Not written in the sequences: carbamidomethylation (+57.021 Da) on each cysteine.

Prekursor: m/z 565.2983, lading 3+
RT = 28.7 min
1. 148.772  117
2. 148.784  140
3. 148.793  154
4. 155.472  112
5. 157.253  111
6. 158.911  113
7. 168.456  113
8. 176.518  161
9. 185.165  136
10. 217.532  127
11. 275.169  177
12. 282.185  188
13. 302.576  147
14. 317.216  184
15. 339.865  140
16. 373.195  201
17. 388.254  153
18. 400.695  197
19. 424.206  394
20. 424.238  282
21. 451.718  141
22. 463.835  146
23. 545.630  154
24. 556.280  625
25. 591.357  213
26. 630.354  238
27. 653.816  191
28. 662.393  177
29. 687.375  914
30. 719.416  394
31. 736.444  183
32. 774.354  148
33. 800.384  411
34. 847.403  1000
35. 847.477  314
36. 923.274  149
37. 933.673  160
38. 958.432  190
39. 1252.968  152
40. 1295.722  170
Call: IVHIQAGQCGNQIGAK, weak, 50% / IVHLQAGQCGNQIGAK, weak, 50%
These differ only by I and L, which have the same mass.
Identified fragments under the best match: 847.403 [y8], 687.375 [y7], 424.206 [y8^2], 719.416 [b7], 847.477 [b8], 424.238 [b8^2], 630.354 [y6], 591.357 [b5], 653.816 [b12^2], 958.432 [y9-NH3], 275.169 [y3], 662.393 [b6], 388.254 [y4], 185.165 [a2]

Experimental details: Sample from Homo sapiens. The digestion used trypsin. The spectra come from Orbitrap Fusion Lumos, and fragmentation was by HCD.